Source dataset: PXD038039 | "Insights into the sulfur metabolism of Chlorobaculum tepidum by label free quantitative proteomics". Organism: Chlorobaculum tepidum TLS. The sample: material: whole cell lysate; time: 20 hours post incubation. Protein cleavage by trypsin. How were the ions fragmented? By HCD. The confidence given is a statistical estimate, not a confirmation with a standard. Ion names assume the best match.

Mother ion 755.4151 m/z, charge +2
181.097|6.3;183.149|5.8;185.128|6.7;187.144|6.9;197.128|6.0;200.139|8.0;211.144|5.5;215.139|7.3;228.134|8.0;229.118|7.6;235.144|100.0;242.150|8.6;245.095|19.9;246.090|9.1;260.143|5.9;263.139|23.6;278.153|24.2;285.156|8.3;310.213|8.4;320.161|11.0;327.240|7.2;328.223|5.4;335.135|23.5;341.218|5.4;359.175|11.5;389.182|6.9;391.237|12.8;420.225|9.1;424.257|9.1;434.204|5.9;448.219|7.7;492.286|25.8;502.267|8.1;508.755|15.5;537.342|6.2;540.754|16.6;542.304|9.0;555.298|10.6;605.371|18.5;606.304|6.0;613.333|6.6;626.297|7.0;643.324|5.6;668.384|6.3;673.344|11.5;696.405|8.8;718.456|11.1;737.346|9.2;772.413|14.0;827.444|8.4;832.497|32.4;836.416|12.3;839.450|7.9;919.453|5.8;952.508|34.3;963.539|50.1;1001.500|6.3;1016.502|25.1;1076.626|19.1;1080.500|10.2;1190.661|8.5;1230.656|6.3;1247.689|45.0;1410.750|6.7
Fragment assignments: 278.15 y2 | 391.24 y3 | 492.29 y4 | 605.37 y5 | 718.46 y6 | 832.50 y7 | 963.54 y8 | 1076.63 y9 | 1190.66 y10 | 1247.69 y11 | 1410.75 y12 | 263.14 b2 | 320.16 b3 | 434.20 b4 | 260.14 y2-H2O | 1230.66 y11-NH3 | 235.14 a2 | 187.14 int(LT-CO) | 197.13 int(LT-H2O) | 200.14 int(NL-CO) | 215.14 int(LT) | 228.13 int(NL) | 246.09 int(MN) | 285.16 int(GNL) | 310.21 int(LLT-H2O) | 328.22 int(LLT) | 335.14 int(YGN) | 341.22 int(NLL) | 359.18 int(NLM) | 448.22 int(YGNL)
Candidate: VYGNLMNLLTIMK
Estimated probability: 0.99
Theoretical neutral mass: 1508.8095 Da
Precursor mass error: +4.1 ppm
Matched intensity: 60%
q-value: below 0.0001
Source protein: Argininosuccinate lyase (argH, Q8KDJ5)
Protein's organism: Chlorobaculum tepidum
Measured neutral mass: 1508.816 Da
Order not fixed by the main ion series: M12-K13
Looks chimeric with: LAGLLNNMVASVPM[Oxidation]VMNAVM[Oxidation]R, charge 3, m/z 755.05; its peaks: 185.13 b2 | 242.15 b3 | 606.30 y5 | 696.41 b7 | 737.35 y6 | 827.44 b8 | 836.42 y7 | 1080.50 y9